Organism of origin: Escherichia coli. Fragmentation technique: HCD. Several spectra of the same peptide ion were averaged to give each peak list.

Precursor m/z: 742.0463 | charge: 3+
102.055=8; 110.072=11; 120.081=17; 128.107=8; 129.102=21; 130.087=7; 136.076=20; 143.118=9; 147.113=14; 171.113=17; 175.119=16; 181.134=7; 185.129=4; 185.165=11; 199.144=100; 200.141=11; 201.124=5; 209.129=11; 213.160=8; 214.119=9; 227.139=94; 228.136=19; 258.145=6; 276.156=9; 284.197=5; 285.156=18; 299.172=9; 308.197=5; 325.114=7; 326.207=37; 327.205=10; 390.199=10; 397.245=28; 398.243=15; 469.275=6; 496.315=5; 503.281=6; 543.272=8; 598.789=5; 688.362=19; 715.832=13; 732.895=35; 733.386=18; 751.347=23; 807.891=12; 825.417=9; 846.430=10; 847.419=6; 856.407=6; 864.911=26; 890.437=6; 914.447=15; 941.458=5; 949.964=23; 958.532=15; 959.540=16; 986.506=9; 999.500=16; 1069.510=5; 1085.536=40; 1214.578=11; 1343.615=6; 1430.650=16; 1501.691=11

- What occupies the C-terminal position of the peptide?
  Lysine, K.

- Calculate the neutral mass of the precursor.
  2223.117 Da, which is the difference m/z − 1.00728 multiplied by 3.

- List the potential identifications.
  (+42.01)-ALVAVNLASEEPYHNALNEK (99%)

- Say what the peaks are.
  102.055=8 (imm. E); 110.072=11 (imm. H); 120.081=17 (unknown); 128.107=8 (unknown); 129.102=21 (y1-H2O); 130.087=7 (y1-NH3); 136.076=20 (imm. Y); 143.118=9 (internal VA-CO); 147.113=14 (y1); 171.113=17 (internal VA); 175.119=16 (unknown); 181.134=7 (unknown); 185.129=4 (internal LA); 185.165=11 (internal LV-CO); 199.144=100 (a2); 200.141=11 (internal NL-CO); 201.124=5 (unknown); 209.129=11 (b2-H2O); 213.160=8 (internal LV); 214.119=9 (internal VN); 227.139=94 (b2); 228.136=19 (internal NL); 258.145=6 (y2-H2O); 276.156=9 (y2); 284.197=5 (internal LVA); 285.156=18 (internal AVN); 299.172=9 (internal NLA); 308.197=5 (b3-H2O); 325.114=7 (unknown); 326.207=37 (b3); 327.205=10 (internal VNL); 390.199=10 (y3); 397.245=28 (b4); 398.243=15 (internal AVNL); 469.275=6 (unknown); 496.315=5 (b5); 503.281=6 (y4); 543.272=8 (y9(2+)); 598.789=5 (y10-H2O(2+)); 688.362=19 (y6); 715.832=13 (y12(2+)); 732.895=35 (unknown); 733.386=18 (unknown); 751.347=23 (y13(2+)); 807.891=12 (y14(2+)); 825.417=9 (y7); 846.430=10 (unknown); 847.419=6 (unknown); 856.407=6 (y15-NH3(2+)); 864.911=26 (y15(2+)); 890.437=6 (unknown); 914.447=15 (y16(2+)); 941.458=5 (y17-NH3(2+)); 949.964=23 (y17(2+)); 958.532=15 (unknown); 959.540=16 (unknown); 986.506=9 (unknown); 999.500=16 (y18(2+)); 1069.510=5 (unknown); 1085.536=40 (y9); 1214.578=11 (y10); 1343.615=6 (y11); 1430.650=16 (y12); 1501.691=11 (y13)

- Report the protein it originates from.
  Universal stress protein E (uspE, P0AAC0), residues 156 to 175.